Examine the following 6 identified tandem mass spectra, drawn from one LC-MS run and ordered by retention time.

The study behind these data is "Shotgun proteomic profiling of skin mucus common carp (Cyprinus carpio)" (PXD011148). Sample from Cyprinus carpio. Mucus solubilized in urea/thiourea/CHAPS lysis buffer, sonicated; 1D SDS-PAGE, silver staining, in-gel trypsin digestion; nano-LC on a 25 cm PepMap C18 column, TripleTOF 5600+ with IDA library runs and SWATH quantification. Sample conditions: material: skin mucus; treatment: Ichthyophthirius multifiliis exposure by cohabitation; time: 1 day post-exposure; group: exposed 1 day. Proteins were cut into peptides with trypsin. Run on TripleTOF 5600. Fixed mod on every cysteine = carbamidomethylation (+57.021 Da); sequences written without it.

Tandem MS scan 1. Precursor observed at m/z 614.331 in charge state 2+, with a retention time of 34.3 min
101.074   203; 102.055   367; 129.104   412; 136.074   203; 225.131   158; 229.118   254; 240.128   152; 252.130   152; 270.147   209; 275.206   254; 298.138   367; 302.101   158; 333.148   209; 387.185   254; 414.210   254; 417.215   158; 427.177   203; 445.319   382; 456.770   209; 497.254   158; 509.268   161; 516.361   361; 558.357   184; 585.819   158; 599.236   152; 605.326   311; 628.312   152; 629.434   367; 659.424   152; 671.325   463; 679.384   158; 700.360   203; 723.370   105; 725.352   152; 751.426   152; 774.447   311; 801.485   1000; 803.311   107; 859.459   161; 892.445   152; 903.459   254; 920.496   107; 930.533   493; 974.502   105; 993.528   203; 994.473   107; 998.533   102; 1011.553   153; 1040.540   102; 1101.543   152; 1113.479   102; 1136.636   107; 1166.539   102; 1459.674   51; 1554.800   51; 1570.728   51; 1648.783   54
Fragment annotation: 275.206: y2, 445.319: y4, 629.434: y6, 801.485: y8, 930.533: y9, 298.138: b3, 427.177: b4, 599.236: b6, 129.104: y1-H2O, 456.770: y9-H2O^2, 270.147: a3, 605.326: precursor-H2O^2, 302.101: internal EGD, 102.055: imm E
Top hit: [-17.0265]-QSVEGDIAGLKK
Probability correct: 0.90

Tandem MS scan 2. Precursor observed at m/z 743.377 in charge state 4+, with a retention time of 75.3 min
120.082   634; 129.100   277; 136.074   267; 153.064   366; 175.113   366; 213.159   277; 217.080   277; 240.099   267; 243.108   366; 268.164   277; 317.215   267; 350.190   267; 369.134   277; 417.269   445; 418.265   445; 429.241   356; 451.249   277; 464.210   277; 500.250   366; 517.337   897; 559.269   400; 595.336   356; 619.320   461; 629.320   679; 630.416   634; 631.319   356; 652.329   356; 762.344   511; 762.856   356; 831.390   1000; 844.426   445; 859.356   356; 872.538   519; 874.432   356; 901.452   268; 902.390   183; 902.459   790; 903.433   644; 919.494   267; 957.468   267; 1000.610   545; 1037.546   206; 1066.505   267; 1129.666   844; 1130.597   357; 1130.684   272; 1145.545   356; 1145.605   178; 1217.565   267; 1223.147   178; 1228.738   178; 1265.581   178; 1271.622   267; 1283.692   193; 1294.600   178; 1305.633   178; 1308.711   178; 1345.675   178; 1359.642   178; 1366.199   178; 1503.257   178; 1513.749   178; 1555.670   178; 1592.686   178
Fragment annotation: 317.215: y3, 418.265: y4, 517.337: y5, 630.416: y6, 872.538: y8, 1000.610: y9, 1129.666: y10, 1228.738: y11, 1145.545: b11, 631.319: b6-NH3, 831.390: b8-NH3, 901.452: b9-H2O, 500.250: b10-NH3^2, 619.320: internal PIHAEA, 120.082: imm F
Top hit: QTAPIHAEAPEFTDM[+15.9949]SVEQEILVTGIK
Probability correct: 0.90

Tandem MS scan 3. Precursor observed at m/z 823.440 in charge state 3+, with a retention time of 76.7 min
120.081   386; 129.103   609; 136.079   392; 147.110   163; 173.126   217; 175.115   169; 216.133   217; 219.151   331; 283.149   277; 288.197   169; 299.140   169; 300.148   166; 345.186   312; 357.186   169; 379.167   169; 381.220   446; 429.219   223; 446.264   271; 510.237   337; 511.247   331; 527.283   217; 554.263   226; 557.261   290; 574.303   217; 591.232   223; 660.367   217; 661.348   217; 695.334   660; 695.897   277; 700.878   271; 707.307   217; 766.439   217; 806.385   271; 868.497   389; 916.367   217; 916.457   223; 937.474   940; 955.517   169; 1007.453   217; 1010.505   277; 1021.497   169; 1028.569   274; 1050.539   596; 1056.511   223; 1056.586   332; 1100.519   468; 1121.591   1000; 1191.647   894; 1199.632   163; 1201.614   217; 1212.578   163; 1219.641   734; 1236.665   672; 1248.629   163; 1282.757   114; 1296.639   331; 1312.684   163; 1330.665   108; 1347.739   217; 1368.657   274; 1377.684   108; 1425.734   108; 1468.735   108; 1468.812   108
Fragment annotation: 147.110: y1, 381.220: y3, 695.334: y7, 937.474: y9, 1050.539: y10, 1121.591: y11, 868.497: b7, 955.517: b8, 1056.586: b9, 1219.641: b10, 1347.739: b11, 766.439: b13^2, 129.103: y1-H2O, 216.133: y2-H2O, 806.385: y8-H2O, 1201.614: b10-H2O, 700.878: b12-H2O^2, 1191.647: a10, 120.081: imm F, 136.079: imm Y
Top hit: VQLEREISTYKALLEGAGEFSK
Probability correct: 0.90

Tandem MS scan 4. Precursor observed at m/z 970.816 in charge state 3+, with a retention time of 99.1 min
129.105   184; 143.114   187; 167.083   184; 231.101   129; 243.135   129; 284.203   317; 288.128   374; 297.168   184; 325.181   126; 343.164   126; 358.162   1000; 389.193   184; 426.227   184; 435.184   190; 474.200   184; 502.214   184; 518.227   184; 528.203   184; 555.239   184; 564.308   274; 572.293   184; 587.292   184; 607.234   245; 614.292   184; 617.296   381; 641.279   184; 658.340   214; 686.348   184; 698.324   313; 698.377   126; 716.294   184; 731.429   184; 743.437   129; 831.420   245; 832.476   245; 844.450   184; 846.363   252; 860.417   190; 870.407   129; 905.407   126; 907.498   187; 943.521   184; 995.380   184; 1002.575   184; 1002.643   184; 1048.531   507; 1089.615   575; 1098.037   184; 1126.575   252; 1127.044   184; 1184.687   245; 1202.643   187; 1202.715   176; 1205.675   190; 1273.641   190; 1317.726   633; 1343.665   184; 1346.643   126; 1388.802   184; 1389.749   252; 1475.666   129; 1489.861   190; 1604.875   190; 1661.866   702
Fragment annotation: 731.429: y6, 832.476: y7, 1002.575: y9, 1089.615: y10, 1202.715: y11, 1317.726: y12, 1661.866: y16, 831.420: y16^2, 1048.531: y20^2, 1098.037: y21^2, 1126.575: y22^2, 1184.687: y11-H2O, 698.324: b7-H2O, 358.162: internal LED, 435.184: internal TDAF
Top hit: GILEDMGVTDAFGDTADLSGLTEEVKVK
Probability correct: 0.90

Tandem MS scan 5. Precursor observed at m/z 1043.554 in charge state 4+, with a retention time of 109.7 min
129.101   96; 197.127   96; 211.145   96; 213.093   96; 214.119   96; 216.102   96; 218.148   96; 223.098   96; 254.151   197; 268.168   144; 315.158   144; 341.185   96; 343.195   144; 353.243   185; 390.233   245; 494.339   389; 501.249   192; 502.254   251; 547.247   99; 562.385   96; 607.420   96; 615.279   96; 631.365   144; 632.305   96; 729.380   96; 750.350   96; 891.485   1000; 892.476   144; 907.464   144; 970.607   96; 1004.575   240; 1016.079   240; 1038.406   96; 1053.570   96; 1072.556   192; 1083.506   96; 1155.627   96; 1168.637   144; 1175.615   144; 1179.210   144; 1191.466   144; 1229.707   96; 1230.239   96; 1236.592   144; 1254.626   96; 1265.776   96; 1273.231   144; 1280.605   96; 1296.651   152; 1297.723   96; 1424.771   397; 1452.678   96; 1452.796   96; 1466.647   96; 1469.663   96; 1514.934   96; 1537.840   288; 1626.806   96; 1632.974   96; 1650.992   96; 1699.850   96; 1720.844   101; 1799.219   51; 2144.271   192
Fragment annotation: 218.148: y2, 390.233: y4, 631.365: y6, 891.485: y8, 1004.575: y9, 1296.651: y11, 1424.771: y12, 1537.840: y13, 1016.079: y18^2, 2144.271: y19, 1179.210: y21^2, 1229.707: y22^2, 1273.231: y23^2, 129.101: y1-H2O, 254.151: b3-H2O, 343.195: internal TIQ
Top hit: GTIQTSSAENM[+15.9949]KNTFSTNVIGPLLIIKEYLPYLQTAAK
Probability correct: 0.90

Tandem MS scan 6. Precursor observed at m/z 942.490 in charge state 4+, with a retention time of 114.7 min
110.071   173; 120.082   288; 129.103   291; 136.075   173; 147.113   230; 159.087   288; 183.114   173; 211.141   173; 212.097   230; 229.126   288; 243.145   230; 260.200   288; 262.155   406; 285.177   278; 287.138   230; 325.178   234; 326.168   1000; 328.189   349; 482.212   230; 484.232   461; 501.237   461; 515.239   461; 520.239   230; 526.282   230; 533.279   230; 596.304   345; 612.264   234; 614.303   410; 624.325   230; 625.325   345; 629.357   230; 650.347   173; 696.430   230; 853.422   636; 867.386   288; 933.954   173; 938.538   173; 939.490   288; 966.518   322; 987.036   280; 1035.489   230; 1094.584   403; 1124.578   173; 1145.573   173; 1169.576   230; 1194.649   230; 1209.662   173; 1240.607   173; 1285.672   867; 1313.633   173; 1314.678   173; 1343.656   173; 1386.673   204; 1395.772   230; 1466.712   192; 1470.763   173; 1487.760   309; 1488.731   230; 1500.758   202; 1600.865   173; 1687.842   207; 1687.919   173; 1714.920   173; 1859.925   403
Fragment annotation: 147.113: y1, 260.200: y2, 1285.672: y11, 1487.760: y13, 1600.865: y14, 1687.842: y15, 1859.925: y17, 987.036: y18^2, 1094.584: y20^2, 501.237: b6, 614.303: b7, 939.490: b10, 1466.712: b15, 1470.763: y13-NH3, 596.304: b7-H2O, 129.103: a2, 287.138: internal GSAA, 625.325: internal PLDIGE
Top hit: VGSAADIPLDIGELDLSQLTASLTTPSGREEPCLLK
Probability correct: 0.90